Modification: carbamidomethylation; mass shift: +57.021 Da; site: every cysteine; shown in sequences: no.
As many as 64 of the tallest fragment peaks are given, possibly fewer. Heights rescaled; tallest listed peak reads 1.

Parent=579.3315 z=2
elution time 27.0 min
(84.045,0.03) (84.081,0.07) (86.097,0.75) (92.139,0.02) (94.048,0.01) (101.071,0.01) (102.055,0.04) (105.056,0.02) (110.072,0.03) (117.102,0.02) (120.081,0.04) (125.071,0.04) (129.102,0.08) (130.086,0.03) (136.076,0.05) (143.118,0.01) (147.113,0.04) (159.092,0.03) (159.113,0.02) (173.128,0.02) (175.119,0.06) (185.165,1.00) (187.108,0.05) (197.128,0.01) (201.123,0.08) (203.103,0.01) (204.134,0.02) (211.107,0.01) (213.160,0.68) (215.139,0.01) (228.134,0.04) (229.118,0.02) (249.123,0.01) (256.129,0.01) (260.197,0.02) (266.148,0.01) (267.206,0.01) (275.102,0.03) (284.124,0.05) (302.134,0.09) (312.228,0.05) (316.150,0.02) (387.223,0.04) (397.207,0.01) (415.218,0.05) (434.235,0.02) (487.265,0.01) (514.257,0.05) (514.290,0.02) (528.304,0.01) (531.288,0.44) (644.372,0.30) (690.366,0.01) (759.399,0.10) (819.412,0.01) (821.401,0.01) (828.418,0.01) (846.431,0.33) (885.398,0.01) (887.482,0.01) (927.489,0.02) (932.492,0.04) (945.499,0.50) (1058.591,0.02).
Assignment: VIVSDIPGTTR, 99%
Mods: none
Elemental formula: C50H88N14O17
Precursor mass error: +2.8 ppm
Matched intensity: 84%
Bonds covered: 8 of 10
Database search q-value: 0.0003
Precursor neutral mass: 1156.648 Da
Order not shown by the fragments: G8-T10
Peaks accounted for:
86.097: imm L/I
159.113: internal-VS-CO
175.119: y1
185.165: a2
187.108: internal-VS
201.123: internal-DI-CO
203.103: internal-TT
213.160: b2
229.118: internal-DI
256.129: internal-PGT
266.148: y5²⁺
284.124: internal-VSD-H2O
302.134: internal-VSD
312.228: b3
316.150: internal-SDI
415.218: internal-IVSD
434.235: y4
514.257: y5-NH3
514.290: b5
531.288: y5
644.372: y6
759.399: y7
828.418: y8-H2O
846.431: y8
927.489: y9-H2O
945.499: y9
1058.591: y10

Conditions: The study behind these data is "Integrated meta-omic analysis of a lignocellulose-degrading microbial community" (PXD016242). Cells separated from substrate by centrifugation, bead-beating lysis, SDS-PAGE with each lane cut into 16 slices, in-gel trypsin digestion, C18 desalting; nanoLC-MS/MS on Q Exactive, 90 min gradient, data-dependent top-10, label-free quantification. Sample conditions: organism: SEM1b microbial consortium (Ruminiclostridium thermocellum, Coprothermobacter proteolyticus, Methanothermobacter thermautotrophicus and others); material: cells from culture; medium: spruce cellulose medium; time: 23 h. The digesting enzyme was trypsin. The measurements used Q Exactive as the mass spectrometer and HCD for fragmentation.